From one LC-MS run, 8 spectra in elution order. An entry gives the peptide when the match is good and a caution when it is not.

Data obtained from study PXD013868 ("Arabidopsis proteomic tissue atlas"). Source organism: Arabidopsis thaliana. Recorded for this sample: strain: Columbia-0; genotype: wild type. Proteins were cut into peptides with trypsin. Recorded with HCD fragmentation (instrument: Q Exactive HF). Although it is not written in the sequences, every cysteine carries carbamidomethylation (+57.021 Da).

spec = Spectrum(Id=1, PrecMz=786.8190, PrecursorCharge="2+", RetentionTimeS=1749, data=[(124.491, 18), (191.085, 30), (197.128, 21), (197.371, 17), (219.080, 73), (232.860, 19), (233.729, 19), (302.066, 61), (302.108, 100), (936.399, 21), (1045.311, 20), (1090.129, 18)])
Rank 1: M[+15.9949]ASSNEYEEGPGER isolated at M+1
Certainty: low, 60%
Precursor neutral mass: 1571.623 Da (M+1 peak)
Matched peaks:
- 936.399: y8
- 219.080: b2
- 191.085: a2

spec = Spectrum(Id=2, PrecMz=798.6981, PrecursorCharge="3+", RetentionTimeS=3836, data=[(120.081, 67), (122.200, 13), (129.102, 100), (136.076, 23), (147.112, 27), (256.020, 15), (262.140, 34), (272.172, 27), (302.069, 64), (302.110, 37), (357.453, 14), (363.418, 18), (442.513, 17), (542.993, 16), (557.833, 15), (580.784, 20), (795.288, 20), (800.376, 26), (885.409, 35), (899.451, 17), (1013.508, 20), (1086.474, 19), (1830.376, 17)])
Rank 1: KDEANELVNFM[+15.9949]EASGNHLDDK isolated at M+2
Certainty: fairly high, 90%
Precursor neutral mass: 2393.072 Da (M+2 peak)
Matched peaks:
- 147.112: y1
- 262.140: y2
- 885.409: y8
- 800.376: b7
- 899.451: b8
- 1013.508: b9
- 580.784: b10²⁺
- 129.102: y1-H2O
- 120.081: immonium F

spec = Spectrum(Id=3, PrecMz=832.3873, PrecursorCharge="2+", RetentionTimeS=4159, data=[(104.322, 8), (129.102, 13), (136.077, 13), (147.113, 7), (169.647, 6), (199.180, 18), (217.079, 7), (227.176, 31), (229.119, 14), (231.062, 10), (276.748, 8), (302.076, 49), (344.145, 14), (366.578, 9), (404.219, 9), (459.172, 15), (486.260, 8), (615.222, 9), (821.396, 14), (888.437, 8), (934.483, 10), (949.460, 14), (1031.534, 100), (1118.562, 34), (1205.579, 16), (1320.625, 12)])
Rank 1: DDLDSSPISIQ[+0.9840]ESTR
Certainty: fairly high, 90%
Error: +1.0 ppm
Precursor neutral mass: 1662.760 Da
Matched peaks:
- 821.396: y7
- 934.483: y8
- 1031.534: y9
- 1118.562: y10
- 1320.625: y12
- 231.062: b2
- 344.145: b3
- 459.172: b4
- 615.222: b6-H2O
- 229.119: int. DL

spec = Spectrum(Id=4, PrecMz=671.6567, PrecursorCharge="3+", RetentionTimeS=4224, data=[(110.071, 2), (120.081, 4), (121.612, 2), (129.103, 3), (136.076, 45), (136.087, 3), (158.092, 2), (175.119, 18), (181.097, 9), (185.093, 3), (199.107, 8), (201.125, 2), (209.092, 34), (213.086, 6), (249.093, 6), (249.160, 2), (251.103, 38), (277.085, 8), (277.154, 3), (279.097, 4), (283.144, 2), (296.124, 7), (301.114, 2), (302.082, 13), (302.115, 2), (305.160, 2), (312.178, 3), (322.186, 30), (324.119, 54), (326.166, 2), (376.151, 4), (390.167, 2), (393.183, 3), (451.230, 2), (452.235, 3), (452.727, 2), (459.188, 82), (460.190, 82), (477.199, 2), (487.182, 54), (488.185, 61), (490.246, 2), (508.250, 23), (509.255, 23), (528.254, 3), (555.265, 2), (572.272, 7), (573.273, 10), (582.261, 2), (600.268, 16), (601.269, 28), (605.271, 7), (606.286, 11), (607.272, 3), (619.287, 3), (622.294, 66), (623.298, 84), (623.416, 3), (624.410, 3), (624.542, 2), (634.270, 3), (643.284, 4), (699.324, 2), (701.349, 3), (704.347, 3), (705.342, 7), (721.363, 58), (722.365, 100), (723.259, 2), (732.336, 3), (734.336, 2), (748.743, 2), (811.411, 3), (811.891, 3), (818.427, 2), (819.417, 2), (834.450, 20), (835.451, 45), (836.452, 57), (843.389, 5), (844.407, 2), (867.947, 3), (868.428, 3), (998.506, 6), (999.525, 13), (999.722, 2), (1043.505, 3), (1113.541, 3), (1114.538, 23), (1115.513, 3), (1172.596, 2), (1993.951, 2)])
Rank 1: M[+15.9949]ELEALHQSLSIDSEHR isolated at M+2
Certainty: low, 50%
Precursor neutral mass: 2011.948 Da (M+2 peak)
Matched peaks:
- 175.119: y1
- 312.178: y2
- 528.254: y4
- 643.284: y5
- 843.389: y7
- 1043.505: y9
- 811.411: y14²⁺
- 867.947: y15²⁺
- 277.085: b2
- 390.167: b3
- 158.092: y1-NH3
- 213.086: b2-CH4SO
- 619.287: b11-H2O²⁺
- 249.093: a2
- 110.071: immonium H

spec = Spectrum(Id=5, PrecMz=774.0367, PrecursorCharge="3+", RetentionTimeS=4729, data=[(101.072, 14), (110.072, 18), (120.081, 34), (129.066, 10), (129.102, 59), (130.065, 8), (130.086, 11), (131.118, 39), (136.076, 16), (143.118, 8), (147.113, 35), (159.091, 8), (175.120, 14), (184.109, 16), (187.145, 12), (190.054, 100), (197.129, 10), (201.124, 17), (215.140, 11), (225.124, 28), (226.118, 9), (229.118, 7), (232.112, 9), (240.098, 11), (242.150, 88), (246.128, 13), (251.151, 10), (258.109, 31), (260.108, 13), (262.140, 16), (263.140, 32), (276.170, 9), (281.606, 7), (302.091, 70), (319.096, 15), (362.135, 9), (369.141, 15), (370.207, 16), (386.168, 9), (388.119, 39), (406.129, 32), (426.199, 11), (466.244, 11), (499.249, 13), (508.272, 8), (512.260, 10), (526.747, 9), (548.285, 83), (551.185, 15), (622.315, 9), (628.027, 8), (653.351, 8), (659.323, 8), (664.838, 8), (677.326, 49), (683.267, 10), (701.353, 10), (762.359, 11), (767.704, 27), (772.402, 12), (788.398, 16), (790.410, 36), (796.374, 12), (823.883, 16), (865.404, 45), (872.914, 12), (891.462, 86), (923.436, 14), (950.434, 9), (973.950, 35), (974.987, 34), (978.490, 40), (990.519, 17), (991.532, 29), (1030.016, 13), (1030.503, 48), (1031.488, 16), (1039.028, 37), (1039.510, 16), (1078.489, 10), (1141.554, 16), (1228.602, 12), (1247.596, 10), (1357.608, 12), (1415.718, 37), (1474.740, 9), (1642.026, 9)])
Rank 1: QMLTTVDEFTVEHPWKDDK isolated at M+1
Certainty: fairly high, 90%
Precursor neutral mass: 2319.088 Da (M+1 peak)
Matched peaks:
- 147.113: y1
- 262.140: y2
- 788.398: y6
- 872.914: y14²⁺
- 923.436: y15²⁺
- 1030.503: y17²⁺
- 260.108: b2
- 129.102: y1-H2O
- 130.086: y1-NH3
- 1247.596: b11-H2O
- 1078.489: b18-NH3²⁺
- 101.072: a1
- 232.112: a2
- 767.704: precursor-H2O³⁺
- 110.072: immonium H
- 120.081: immonium F
- 159.091: immonium W

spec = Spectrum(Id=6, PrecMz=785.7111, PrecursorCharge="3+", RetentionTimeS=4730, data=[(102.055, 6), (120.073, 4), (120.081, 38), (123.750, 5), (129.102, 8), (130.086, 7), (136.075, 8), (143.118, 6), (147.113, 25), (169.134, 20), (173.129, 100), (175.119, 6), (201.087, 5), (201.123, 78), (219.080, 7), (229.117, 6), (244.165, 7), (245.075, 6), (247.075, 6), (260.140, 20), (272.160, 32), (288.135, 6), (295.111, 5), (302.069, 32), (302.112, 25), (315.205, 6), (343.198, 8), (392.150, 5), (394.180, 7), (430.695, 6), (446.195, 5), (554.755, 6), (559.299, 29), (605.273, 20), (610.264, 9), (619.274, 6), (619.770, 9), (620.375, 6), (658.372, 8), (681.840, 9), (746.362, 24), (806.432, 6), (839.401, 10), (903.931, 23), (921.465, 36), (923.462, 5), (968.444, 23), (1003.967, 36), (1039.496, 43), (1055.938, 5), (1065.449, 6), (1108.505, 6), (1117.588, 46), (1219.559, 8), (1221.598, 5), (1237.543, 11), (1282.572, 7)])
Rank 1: TRDEKDDEFTPVDADFNLVK isolated at M+1
Certainty: fairly high, 90%
Precursor neutral mass: 2354.111 Da (M+1 peak)
Matched peaks:
- 147.113: y1
- 620.375: y5
- 806.432: y7
- 921.465: y8
- 1117.588: y10
- 559.299: y10²⁺
- 430.695: b7²⁺
- 1237.543: b10
- 619.274: b10²⁺
- 129.102: y1-H2O
- 130.086: y1-NH3
- 610.264: b10-H2O²⁺
- 102.055: immonium E
- 120.081: immonium F
- 619.770: b10²⁺ M+1

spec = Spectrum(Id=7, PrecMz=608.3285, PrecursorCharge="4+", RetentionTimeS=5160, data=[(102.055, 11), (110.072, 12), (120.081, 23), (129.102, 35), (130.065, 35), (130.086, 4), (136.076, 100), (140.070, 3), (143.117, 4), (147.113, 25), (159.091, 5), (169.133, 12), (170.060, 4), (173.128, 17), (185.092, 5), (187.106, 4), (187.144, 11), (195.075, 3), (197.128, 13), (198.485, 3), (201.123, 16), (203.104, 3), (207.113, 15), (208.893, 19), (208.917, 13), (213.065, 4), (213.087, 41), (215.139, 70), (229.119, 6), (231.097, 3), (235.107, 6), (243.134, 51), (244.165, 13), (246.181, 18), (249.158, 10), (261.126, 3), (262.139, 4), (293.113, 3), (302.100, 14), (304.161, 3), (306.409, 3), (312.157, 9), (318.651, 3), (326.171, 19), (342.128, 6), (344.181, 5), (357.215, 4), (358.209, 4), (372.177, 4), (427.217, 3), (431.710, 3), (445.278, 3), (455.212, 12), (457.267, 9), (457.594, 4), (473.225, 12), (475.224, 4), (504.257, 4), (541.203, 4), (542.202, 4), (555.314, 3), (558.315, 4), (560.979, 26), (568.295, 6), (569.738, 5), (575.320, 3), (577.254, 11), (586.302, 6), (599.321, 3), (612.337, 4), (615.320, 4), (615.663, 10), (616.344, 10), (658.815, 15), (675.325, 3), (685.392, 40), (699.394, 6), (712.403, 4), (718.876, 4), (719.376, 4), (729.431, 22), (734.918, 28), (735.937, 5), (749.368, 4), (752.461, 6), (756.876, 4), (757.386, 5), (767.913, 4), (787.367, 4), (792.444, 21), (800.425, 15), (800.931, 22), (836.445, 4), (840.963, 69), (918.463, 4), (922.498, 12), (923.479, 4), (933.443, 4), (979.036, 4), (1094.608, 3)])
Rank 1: LEETLYPDVPERLEELKEVK isolated at M+1
Certainty: high, 99%
Precursor neutral mass: 2429.285 Da (M+1 peak)
Matched peaks:
- 147.113: y1
- 246.181: y2
- 249.158: y6³⁺
- 685.392: y11²⁺
- 457.267: y11³⁺
- 734.918: y12²⁺
- 792.444: y13²⁺
- 840.963: y14²⁺
- 560.979: y14³⁺
- 922.498: y15²⁺
- 615.320: y15³⁺
- 979.036: y16²⁺
- 243.134: b2
- 372.177: b3
- 473.225: b4
- 586.302: b5
- 749.368: b6
- 129.102: y1-H2O
- 130.086: y1-NH3
- 357.215: y3-H2O
- 455.212: b4-H2O
- 568.295: b5-H2O
- 215.139: a2
- 344.181: a3
- 558.315: a5
- 169.133: int. VP-CO
- 185.092: int. PD-CO
- 197.128: int. VP
- 201.123: int. EV-CO
- 203.104: int. ET-CO
- 213.087: int. PD
- 229.119: int. EV
- 231.097: int. ET
- 261.126: int. YP
- 312.157: int. PDV
- 326.171: int. VPE
- 102.055: immonium E
- 136.076: immonium Y

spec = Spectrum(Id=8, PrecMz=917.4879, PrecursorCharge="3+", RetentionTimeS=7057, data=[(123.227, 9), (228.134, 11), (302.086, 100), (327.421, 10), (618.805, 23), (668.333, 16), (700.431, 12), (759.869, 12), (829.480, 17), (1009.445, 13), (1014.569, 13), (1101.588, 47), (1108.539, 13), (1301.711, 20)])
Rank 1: LQSHADDLEVQVISISNAEALDLLR isolated at M+1
Certainty: fairly high, 90%
Precursor neutral mass: 2749.442 Da (M+1 peak)
Matched peaks:
- 700.431: y6
- 829.480: y7
- 1014.569: y9
- 1101.588: y10
- 1301.711: y12
- 1009.445: b9
- 1108.539: b10
- 618.805: b11²⁺
- 668.333: b12²⁺
- 759.869: b14-NH3²⁺
- 228.134: int. VQ